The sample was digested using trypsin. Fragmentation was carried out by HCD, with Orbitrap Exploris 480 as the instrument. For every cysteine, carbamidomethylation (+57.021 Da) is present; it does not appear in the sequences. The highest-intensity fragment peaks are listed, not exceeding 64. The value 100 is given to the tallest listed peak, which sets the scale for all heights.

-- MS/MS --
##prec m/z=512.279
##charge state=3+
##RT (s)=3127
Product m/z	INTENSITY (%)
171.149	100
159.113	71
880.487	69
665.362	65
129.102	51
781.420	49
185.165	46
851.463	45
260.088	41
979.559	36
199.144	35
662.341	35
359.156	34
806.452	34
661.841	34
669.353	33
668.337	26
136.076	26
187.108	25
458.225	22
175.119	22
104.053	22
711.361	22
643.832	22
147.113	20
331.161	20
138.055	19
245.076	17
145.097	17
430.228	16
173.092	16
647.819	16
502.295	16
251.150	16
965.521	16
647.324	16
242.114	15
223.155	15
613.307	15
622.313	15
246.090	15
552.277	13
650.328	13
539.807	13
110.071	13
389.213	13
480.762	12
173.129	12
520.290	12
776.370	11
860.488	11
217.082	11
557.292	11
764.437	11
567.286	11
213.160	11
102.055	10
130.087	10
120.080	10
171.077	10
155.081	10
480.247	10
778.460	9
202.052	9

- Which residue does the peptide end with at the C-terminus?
  K (lysine).

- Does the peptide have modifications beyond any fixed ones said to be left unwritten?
  No, nothing to report.

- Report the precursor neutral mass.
  1533.815 Da, calculated as (m/z − 1.00728) × 3.

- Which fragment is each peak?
  y1 +K = 147.113; y7 = 851.463; y8 +N = 965.521; y9++ +I = 539.807; y11++ +DE = 661.841; b2 +LV = 213.160; y1-H2O = 129.102; y1-NH3 = 130.087; a2 = 185.165; immonium E = 102.055; immonium Y = 136.076; y11++ isotope = 662.341

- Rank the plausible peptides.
  LVDEINASNRYIK
Conf.: 99%

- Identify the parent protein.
  Putative lipoprotein YiaD (yiaD_1, A0A6N2QWG1, Bacteroides intestinalis), residues 107 to 119 (shared; other genes: 6).

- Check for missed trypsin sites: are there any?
  1, C-terminal to R10.

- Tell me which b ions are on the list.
  b2.